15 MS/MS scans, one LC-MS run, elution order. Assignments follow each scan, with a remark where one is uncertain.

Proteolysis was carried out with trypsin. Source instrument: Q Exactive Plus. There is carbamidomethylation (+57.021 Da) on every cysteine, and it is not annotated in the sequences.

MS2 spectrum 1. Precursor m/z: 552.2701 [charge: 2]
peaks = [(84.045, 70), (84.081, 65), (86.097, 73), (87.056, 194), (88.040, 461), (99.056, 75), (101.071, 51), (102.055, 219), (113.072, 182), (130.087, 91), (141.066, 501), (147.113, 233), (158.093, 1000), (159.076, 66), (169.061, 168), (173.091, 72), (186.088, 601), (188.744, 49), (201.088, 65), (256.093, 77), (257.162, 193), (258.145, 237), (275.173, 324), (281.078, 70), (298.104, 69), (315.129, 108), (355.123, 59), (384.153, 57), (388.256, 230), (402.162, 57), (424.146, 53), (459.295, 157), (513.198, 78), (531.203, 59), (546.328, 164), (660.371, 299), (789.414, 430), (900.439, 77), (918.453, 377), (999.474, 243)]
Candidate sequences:
1. NAEENSAIQK [confident]
Ion assignments:
84.045 immonium E-H2O
84.081 immonium K-NH3
86.097 immonium L/I
87.056 a1
101.071 immonium Q
102.055 immonium E
130.087 y1-NH3
141.066 int SA-H2O
147.113 y1
158.093 a2
159.076 int SA
169.061 b2-NH3
173.091 int AE-CO
186.088 b2
201.088 int AE
257.162 y2-H2O
258.145 y2-NH3
275.173 y2
298.104 b3-NH3
315.129 b3
388.256 y3
402.162 int ENSA
459.295 y4
546.328 y5
660.371 y6
789.414 y7
900.439 y8-H2O
918.453 y8

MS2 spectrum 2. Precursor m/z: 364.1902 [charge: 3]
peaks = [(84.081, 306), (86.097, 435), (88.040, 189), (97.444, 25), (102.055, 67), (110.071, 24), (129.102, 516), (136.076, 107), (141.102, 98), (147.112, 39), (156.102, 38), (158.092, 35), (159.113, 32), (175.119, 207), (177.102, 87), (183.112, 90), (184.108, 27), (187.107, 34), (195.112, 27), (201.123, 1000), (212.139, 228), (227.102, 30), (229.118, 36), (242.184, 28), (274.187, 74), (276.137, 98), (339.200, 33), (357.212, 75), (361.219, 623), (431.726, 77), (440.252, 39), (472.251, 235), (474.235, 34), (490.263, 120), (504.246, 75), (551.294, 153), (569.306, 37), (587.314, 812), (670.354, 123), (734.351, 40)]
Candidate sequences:
1. DLKM[Oxidation]PESVR [confident]
Ion assignments:
84.081 immonium K-NH3
86.097 immonium L/I
88.040 a1
102.055 immonium E
158.092 y1-NH3
159.113 int SV-CO
175.119 y1
187.107 int SV
201.123 a2
227.102 int PE
229.118 b2
242.184 int LK
274.187 y2
276.137 int KM[Oxidation]
339.200 b3-H2O
357.212 b3
361.219 y3
431.726 y7++
440.252 b4-CH4SO
472.251 y4-H2O
490.263 y4
504.246 b4
569.306 y5-H2O
587.314 y5
670.354 y6-CH4SO
734.351 y6

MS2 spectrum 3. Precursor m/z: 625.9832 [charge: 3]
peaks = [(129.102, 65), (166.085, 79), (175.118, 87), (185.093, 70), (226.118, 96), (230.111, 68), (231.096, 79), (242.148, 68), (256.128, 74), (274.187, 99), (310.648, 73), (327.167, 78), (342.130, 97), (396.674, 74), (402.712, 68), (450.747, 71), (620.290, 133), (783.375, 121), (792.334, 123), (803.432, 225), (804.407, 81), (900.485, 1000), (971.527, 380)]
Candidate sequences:
1. GDPRDNHLAPGQQTTLR [probable]
Ion assignments:
175.118 y1
226.118 int APG
230.111 int QT
396.674 b7++
450.747 y8++
620.290 int PRDNH
792.334 b7
803.432 y7
900.485 y8
971.527 y9

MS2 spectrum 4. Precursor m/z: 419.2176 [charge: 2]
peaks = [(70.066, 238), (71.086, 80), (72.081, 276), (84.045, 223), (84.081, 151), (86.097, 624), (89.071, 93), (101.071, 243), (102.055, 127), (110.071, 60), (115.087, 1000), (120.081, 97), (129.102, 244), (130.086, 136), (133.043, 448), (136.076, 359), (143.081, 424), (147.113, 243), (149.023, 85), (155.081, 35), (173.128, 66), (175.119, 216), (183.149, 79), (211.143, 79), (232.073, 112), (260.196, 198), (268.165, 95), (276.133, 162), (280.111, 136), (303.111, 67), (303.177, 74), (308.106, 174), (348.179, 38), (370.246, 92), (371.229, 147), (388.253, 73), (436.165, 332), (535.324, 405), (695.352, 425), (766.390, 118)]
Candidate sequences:
1. AACFQLK [confident]
Ion assignments:
84.045 immonium Q-NH3
84.081 immonium K-NH3
86.097 immonium L/I
101.071 immonium Q
115.087 a2
120.081 immonium F
129.102 y1-H2O
130.086 y1-NH3
133.043 immonium C(cam)
143.081 b2
147.113 y1
232.073 int AC
260.196 y2
268.165 y4++
276.133 int FQ
280.111 int CF-CO
303.111 b3
308.106 int CF
348.179 y5++
370.246 y3-H2O
371.229 y3-NH3
388.253 y3
436.165 int CFQ
535.324 y4
695.352 y5
766.390 y6

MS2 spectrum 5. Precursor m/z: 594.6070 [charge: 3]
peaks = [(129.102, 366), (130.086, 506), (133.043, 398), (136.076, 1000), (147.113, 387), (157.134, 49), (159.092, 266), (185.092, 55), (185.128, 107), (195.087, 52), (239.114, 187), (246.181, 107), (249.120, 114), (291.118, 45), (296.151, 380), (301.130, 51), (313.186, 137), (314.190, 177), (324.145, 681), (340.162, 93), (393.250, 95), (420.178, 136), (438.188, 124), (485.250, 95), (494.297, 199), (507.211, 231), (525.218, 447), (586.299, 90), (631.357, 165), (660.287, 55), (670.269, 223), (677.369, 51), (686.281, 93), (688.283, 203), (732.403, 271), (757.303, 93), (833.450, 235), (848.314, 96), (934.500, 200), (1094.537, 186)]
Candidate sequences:
1. HWNSYCTTTHTFVK [confident]
Ion assignments:
129.102 y1-H2O
130.086 y1-NH3
133.043 immonium C(cam)
136.076 immonium Y
147.113 y1
159.092 immonium W
239.114 int TH
246.181 y2
296.151 a2
301.130 int WN
324.145 b2
340.162 int TTH
393.250 y3
420.178 b3-H2O
438.188 b3
485.250 int HTFV
494.297 y4
507.211 b4-H2O
525.218 b4
631.357 y5
660.287 a5
670.269 b5-H2O
686.281 b11-H2O++
688.283 b5
732.403 y6
833.450 y7
848.314 b6
934.500 y8
1094.537 y9

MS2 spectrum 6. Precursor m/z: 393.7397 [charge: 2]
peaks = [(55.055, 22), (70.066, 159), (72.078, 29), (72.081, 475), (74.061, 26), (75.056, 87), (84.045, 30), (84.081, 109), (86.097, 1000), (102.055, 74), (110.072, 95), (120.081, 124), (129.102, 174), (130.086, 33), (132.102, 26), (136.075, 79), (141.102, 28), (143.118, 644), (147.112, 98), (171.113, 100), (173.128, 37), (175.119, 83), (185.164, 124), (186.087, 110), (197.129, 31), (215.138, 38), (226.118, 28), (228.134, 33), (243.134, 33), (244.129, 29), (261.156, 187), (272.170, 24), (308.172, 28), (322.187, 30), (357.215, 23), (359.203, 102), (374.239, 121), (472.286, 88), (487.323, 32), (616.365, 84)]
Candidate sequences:
1. GIEILNK [probable]
Ion assignments:
84.045 immonium E-H2O
84.081 immonium K-NH3
86.097 immonium L/I
102.055 immonium E
129.102 y1-H2O
130.086 y1-NH3
143.118 a2
147.112 y1
171.113 b2
215.138 int IE-CO
228.134 int LN
243.134 int IE
244.129 y2-NH3
261.156 y2
357.215 y3-NH3
374.239 y3
487.323 y4
616.365 y5

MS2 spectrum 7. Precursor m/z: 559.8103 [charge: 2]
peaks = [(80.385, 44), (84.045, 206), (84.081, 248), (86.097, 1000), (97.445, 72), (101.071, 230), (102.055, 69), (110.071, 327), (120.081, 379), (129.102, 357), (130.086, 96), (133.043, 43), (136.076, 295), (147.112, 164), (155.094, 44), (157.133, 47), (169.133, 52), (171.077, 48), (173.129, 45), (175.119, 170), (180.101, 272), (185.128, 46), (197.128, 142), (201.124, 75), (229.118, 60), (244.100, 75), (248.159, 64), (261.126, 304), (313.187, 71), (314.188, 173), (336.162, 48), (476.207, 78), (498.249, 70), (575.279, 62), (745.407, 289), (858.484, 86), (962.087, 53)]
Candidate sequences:
1. IM[Oxidation]LPTAIDTK [probable]
Ion assignments:
84.081 immonium K-NH3
86.097 immonium L/I
129.102 y1-H2O
130.086 y1-NH3
147.112 y1
197.128 b2-CH4SO
248.159 y2
261.126 b2
498.249 int PTAID
745.407 y7
858.484 y8

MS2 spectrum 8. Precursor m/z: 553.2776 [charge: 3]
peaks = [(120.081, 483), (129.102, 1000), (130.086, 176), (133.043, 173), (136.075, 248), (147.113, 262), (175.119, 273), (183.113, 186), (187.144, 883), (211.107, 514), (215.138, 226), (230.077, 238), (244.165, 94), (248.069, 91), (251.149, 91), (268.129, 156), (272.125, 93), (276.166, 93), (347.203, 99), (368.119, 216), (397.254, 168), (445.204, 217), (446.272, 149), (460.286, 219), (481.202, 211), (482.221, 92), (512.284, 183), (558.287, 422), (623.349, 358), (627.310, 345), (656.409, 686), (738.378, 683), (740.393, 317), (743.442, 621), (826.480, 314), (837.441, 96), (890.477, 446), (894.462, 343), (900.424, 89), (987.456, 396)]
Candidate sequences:
1. SKDNILSCIDDHIK [confident]
Ion assignments:
129.102 y1-H2O
130.086 y1-NH3
133.043 immonium C(cam)
147.113 y1
368.119 int DDH
397.254 y3
445.204 b4
481.202 int IDDH
512.284 y4
558.287 b5
627.310 y5
740.393 y6
900.424 y7
987.456 y8

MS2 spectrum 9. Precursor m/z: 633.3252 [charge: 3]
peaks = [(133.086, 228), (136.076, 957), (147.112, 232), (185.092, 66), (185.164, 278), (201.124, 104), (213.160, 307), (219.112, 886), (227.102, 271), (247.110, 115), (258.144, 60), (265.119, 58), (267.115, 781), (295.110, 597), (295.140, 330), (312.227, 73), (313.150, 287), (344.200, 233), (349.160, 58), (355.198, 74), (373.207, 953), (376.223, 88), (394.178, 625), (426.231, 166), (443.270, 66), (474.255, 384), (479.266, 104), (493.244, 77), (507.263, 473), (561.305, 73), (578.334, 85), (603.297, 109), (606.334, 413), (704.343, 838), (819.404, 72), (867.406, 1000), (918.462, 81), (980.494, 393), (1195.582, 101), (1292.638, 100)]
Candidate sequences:
1. YMVLVPSQLYTETPEK [confident]
Ion assignments:
136.076 immonium Y
147.112 y1
185.092 int PS
185.164 int VL-CO
213.160 int VL
227.102 int PE
258.144 y2-H2O
265.119 int YT
267.115 a2
295.110 b2
295.140 int PSQ-H2O
312.227 int VLV
313.150 int PSQ
344.200 int MVL
355.198 y3-H2O
373.207 y3
394.178 b3
426.231 int PSQL
443.270 int MVLV
474.255 y4
479.266 a4
507.263 b4
578.334 a5
603.297 y5
606.334 b5
704.343 y6
867.406 y7
980.494 y8
1195.582 y10
1292.638 y11

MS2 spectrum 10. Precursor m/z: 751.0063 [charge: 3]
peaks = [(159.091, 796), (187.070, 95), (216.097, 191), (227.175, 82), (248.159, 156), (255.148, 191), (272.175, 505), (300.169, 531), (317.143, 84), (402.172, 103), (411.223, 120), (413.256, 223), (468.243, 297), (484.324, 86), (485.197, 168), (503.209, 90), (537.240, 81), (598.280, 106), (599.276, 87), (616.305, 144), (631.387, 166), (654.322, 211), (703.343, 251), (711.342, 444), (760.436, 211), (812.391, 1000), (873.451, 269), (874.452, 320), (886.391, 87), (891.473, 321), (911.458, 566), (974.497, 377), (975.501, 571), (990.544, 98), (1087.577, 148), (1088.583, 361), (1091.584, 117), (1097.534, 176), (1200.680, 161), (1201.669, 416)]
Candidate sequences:
1. ADTNTIYTNCWVTGWGYTK [confident]
Ion assignments:
159.091 immonium W
187.070 b2
216.097 int TN
248.159 y2
317.143 int TNT
411.223 y3
468.243 y4
485.197 b5-H2O
503.209 b5
598.280 b6-H2O
654.322 y5
711.342 y6
812.391 y7
911.458 y8
1097.534 y9
Probably mixed in: ESGEKEEHSFTVMEFVLPR (3+), giving y4 484.324, y5 631.387, y6 760.436, y7 891.473, y8 990.544, y9 1091.584

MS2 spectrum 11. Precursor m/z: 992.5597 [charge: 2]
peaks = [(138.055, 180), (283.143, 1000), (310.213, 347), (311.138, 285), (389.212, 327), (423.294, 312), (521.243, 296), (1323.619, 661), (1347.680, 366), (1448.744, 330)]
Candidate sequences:
1. LPVLITPQGSLFESNAIGK [possible]
Ion assignments:
283.143 int PQG
310.213 b3
423.294 b4
1347.680 y13
1448.744 y14

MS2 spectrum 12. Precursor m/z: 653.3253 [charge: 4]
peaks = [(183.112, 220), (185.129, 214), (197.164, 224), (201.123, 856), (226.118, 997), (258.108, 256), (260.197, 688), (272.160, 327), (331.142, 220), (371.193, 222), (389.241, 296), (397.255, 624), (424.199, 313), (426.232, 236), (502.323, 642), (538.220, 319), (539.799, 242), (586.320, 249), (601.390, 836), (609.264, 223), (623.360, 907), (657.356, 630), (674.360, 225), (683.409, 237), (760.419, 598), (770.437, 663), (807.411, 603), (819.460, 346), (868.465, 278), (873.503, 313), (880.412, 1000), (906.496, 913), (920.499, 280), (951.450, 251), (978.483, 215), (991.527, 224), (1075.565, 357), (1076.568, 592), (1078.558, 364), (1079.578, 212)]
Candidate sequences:
1. TKDLQAICGLSCDELSSMVLELK [probable]
Ion assignments:
260.197 y2
331.142 int ICG
389.241 y3
502.323 y4
586.320 b5
601.390 y5
657.356 b6
770.437 b7
819.460 y7
906.496 y8

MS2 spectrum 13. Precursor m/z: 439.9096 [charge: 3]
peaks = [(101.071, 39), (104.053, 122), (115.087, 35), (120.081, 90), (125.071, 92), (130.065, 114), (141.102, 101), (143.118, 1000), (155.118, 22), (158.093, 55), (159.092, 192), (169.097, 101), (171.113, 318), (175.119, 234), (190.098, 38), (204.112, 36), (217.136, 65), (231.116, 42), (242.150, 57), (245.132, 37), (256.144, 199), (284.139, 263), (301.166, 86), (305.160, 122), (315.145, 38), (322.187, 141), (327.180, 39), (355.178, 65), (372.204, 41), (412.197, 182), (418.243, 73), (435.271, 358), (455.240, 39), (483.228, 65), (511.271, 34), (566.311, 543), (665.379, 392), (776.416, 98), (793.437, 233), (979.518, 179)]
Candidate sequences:
1. GIAPWQVMLFR [confident]
Ion assignments:
101.071 immonium Q
104.053 immonium M
120.081 immonium F
141.102 int AP-CO
143.118 a2
158.093 y1-NH3
159.092 immonium W
169.097 int AP
171.113 b2
175.119 y1
217.136 int ML-CO
231.116 int VM
242.150 b3
245.132 int ML
256.144 int PW-CO
284.139 int PW
305.160 y2-NH3
315.145 int WQ
322.187 y2
355.178 int APW
412.197 int PWQ
418.243 y3-NH3
435.271 y3
566.311 y4
665.379 y5
776.416 y6-NH3
793.437 y6
979.518 y7

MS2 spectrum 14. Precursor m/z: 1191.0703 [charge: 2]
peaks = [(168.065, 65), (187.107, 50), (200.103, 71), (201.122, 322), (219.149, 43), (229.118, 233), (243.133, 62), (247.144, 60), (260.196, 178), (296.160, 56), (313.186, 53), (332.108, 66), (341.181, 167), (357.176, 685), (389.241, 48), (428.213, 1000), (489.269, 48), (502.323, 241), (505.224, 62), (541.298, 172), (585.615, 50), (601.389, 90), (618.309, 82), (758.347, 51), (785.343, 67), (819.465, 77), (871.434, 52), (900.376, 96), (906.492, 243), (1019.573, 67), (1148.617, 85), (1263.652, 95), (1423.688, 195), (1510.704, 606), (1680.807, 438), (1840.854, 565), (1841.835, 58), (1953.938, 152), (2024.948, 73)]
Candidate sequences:
1. DLQAICGLSCDELSSMVLELK [confident]
Ion assignments:
200.103 int QA
201.122 a2
229.118 b2
243.133 int EL
260.196 y2
313.186 int LQA
357.176 b3
389.241 y3
428.213 b4
502.323 y4
541.298 b5
601.389 y5
758.347 b7
819.465 y7
871.434 b8
906.492 y8
1019.573 y9
1148.617 y10
1263.652 y11
1423.688 y12
1510.704 y13
1680.807 y15
1840.854 y16
1953.938 y17
2024.948 y18

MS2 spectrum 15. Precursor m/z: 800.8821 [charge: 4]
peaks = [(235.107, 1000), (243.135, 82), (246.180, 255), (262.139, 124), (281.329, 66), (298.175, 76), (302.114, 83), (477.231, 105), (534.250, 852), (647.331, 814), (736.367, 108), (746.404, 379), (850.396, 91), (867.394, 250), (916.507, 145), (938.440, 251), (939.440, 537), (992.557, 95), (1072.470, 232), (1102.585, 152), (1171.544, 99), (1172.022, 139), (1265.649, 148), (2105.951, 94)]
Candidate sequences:
1. NVAHNSLMAMAEETGEHLYWGLVLGSQDK [probable]
Ion assignments:
262.139 y2
477.231 y4
534.250 y5
647.331 y6
736.367 b7
746.404 y7
916.507 y9
938.440 b9
1102.585 y10
1265.649 y11